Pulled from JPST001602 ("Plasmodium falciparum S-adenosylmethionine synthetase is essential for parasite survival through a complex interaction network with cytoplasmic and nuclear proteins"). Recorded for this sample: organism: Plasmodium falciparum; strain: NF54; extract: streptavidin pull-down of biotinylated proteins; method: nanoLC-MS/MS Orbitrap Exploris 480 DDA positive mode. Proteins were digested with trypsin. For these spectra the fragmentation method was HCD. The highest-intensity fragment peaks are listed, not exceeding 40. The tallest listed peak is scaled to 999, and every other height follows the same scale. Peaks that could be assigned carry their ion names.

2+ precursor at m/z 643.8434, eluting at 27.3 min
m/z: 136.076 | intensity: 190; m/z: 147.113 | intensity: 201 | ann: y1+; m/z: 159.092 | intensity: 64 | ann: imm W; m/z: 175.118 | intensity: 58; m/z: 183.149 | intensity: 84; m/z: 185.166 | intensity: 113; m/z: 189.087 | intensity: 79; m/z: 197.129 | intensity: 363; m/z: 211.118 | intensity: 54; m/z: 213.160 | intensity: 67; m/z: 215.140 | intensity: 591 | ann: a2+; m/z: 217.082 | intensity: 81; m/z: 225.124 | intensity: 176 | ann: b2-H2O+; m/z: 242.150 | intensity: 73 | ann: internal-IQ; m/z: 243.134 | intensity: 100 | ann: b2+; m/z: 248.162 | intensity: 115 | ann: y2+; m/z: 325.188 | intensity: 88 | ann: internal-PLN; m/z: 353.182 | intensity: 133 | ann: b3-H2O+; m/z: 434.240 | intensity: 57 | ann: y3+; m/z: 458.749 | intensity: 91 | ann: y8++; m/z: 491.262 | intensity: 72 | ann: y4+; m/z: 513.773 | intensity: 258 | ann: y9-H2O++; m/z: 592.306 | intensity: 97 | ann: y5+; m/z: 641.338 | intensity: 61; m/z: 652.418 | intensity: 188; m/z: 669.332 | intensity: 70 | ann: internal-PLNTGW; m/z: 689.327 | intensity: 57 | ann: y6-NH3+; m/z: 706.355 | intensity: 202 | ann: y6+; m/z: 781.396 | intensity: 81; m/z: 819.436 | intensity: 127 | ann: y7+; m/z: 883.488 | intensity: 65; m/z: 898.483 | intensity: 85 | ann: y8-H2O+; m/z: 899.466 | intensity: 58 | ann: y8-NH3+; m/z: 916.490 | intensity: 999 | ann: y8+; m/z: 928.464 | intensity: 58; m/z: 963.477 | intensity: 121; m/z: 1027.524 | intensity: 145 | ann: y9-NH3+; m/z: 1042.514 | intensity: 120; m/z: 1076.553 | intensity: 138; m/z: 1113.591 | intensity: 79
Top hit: EIQPLNTGWTK (confidence 0.99)
Calculated monoisotopic mass: 1285.6667 Da | Precursor error: +4.3 ppm | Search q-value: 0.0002 | Precursor neutral mass: 1285.672 Da